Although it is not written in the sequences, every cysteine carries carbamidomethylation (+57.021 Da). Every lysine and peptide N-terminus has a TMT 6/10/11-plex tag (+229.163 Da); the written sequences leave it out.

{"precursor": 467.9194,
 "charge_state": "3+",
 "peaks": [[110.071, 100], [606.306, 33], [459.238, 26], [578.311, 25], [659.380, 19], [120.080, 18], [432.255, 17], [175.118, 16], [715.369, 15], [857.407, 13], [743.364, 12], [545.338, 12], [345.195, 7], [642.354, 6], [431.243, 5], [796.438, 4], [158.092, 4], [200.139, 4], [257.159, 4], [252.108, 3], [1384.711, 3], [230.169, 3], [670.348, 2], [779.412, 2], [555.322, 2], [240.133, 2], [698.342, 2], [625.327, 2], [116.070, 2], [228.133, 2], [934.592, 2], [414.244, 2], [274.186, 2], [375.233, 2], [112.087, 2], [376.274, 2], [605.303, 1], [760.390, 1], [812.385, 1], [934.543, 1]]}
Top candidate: DNFHNIGTVR
How sure: confident
Modifications: only the fixed ones; Molecular formula: C58[13C]4H97N18[15N]O18; Calculated mass: 1400.7364 Da; Intensity explained: 94%; Neutral mass: 1400.736 Da
Ions assigned: H immonium = 110.071, R-NH3 immonium = 112.087, F immonium = 120.080, y1-NH3+ = 158.092, y1+ = 175.118, NI-CO internal = 200.139, NI internal = 228.133, cleaved tag = 230.169, HN internal = 252.108, y2-NH3+ = 257.159, y2+ = 274.186, b1+ = 345.195, y3+ = 375.233, y4-H2O+ = 414.244, a2+ = 431.243, y4+ = 432.255, b2+ = 459.238, y5+ = 545.338, a3+ = 578.311, b3+ = 606.306, y6-NH3+ = 642.354, y6+ = 659.380, a4+ = 715.369, b4+ = 743.364, y7-NH3+ = 779.412, y7+ = 796.438, b5+ = 857.407

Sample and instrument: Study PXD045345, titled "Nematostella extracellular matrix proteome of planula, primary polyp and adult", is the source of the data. Derived from Nematostella vectensis. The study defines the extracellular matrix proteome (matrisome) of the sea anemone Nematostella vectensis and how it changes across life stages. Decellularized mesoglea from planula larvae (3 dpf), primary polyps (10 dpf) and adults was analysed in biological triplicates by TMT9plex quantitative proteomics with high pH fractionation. The sample: material: decellularized mesoglea (extracellular matrix). Cleaved with trypsin. Analysis was carried out on Q Exactive.